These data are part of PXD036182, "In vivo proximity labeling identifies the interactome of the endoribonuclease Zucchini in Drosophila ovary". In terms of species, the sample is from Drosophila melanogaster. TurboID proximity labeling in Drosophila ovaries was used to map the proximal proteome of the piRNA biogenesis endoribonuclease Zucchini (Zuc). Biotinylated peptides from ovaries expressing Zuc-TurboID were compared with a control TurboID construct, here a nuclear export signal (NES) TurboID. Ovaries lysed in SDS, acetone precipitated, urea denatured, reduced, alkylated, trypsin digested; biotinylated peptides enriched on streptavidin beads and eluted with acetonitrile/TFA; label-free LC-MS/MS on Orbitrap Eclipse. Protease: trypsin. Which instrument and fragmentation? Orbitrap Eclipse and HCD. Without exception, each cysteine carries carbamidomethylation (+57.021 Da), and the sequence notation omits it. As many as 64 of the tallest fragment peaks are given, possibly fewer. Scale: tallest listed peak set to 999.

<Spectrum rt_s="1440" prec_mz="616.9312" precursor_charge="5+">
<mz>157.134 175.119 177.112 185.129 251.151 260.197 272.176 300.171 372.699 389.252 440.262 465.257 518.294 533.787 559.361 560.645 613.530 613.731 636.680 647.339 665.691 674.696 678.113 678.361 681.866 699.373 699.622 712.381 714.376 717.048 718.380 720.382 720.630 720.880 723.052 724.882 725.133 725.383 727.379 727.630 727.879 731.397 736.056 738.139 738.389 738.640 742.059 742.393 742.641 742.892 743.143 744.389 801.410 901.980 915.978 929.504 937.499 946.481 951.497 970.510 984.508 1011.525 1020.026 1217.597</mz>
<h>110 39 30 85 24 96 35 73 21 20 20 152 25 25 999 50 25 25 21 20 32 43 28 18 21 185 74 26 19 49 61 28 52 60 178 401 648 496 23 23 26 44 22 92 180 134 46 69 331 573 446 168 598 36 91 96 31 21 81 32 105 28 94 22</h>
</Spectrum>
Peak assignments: 801.410 [y7]; 744.389 [y6]; 465.257 [y8^2+]; 157.134 [a2]; 929.504 [y8]; 185.129 [b2]; 560.645 [y15^3+]; 731.397 [y20^3+]; 674.696 [y18^3+]; 175.119 [y1]; 518.294 [y4]; 613.731 [p-NH3^5+ 13C]; 613.530 [p-NH3^5+]; 533.787 [y9^2+]; 372.699 [y6^2+]; 636.680 [y17^3+]; 946.481 [b9]; 389.252 [y3]; 647.339 [y5]
ID: IATSCRSLGLNVELRVSSAHKGPEETLR, 99%
Modifications: only the fixed ones; Error: -0.0 ppm; Protein: Bifunctional phosphoribosylaminoimidazole carboxylase/phosphoribosylaminoimidazole succinocarboxamide synthetase (Paics, Q9I7S8); Protein positions: 287-314; Order not shown by the fragments: I1-A2, T3-L8, V12-E13, L14-A19, T26-L27